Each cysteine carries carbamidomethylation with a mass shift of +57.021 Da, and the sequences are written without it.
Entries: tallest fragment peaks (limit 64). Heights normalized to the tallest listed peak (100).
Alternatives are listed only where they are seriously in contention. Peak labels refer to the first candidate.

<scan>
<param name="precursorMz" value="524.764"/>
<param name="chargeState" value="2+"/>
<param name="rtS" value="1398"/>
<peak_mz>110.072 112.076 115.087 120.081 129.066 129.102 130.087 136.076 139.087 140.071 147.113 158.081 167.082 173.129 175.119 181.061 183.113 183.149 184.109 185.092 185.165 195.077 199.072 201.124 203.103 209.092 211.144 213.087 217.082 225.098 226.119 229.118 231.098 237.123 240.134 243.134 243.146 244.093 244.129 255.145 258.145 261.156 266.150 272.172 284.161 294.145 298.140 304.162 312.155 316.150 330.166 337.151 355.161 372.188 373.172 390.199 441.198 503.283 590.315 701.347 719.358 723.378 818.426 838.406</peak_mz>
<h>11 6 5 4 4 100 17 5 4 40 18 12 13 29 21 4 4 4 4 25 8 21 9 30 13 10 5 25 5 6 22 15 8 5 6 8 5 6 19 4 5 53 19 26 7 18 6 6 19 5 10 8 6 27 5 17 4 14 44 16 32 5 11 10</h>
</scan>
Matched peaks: 129.102 y1-H2O; 130.087 y1-NH3; 147.113 y1; 203.103 a2; 213.087 b2-H2O; 231.098 b2; 243.146 y2-H2O; 244.129 y2-NH3; 261.156 y2; 298.140 int(VES-H2O); 312.155 b3-H2O; 316.150 int(VES); 330.166 b3; 372.188 y3-H2O; 373.172 y3-NH3; 390.199 y3; 441.198 b4-H2O; 503.283 y4; 590.315 y5; 701.347 y6-H2O; 719.358 y6; 818.426 y7
Best hit: ETVESLENK
Conf.: almost certain, 99%
PTMs: none
Molecular formula: C43H73N11O19
Intensity explained: 50%
Bonds covered: 7 of 8
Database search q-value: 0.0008
Protein: Centrosomal protein of 135 kDa (Cep135, Q6P5D4)
Location: 636-644
Protein's organism: Mus musculus
Observed mass: 1047.513 Da
Order taken from the database: E1-T2

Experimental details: The analysed material came from Mus musculus. Sample details: strain: C57BL/6J; material: isolated lung alveolar type 2 cells; genotype: wild type (WT/CreERT). Digest: trypsin. Mass spectrometer: Q Exactive HF. Fragmentation method: HCD.